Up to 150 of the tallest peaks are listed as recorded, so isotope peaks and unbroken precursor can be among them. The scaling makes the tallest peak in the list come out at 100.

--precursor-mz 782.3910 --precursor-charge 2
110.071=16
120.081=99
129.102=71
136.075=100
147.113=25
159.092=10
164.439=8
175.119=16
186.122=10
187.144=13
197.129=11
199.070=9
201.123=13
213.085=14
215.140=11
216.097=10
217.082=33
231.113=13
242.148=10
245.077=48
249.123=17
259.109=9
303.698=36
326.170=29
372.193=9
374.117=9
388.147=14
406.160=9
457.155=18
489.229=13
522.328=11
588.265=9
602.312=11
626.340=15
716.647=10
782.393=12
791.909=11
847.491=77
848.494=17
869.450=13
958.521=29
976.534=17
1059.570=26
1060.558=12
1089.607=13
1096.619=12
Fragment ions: 129.102 -> y1-H2O, 136.075 -> immonium Y, 147.113 -> y1, 217.082 -> a2, 245.077 -> b2, 326.170 -> internal-EPV, 374.117 -> b3, 457.155 -> b4-H2O, 522.328 -> y4, 782.393 -> p^2+, 847.491 -> y7, 848.494 -> y7 isotope, 958.521 -> y8-H2O, 976.534 -> y8
Putative peptide: DEETLEPVEYLVK, high, 99%
Molecular formula: C70H110N14O26; Monoisotopic mass: 1562.7716 Da; Explained intensity: 50%; Cleavages seen: 6 of 12; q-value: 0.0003; From protein: Uracil phosphoribosyltransferase (upp, Q8DST6); Measured neutral mass: 1562.767 Da

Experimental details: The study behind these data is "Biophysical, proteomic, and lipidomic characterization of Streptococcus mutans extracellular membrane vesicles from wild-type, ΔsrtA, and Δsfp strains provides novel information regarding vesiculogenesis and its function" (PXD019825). The sample is from Streptococcus mutans serotype C. Sample conditions: material: cytoplasmic membrane; medium: Terleckyj defined medium; genotype: srtA deletion. Enzyme used for proteolysis: trypsin. MS used: Q Exactive HF.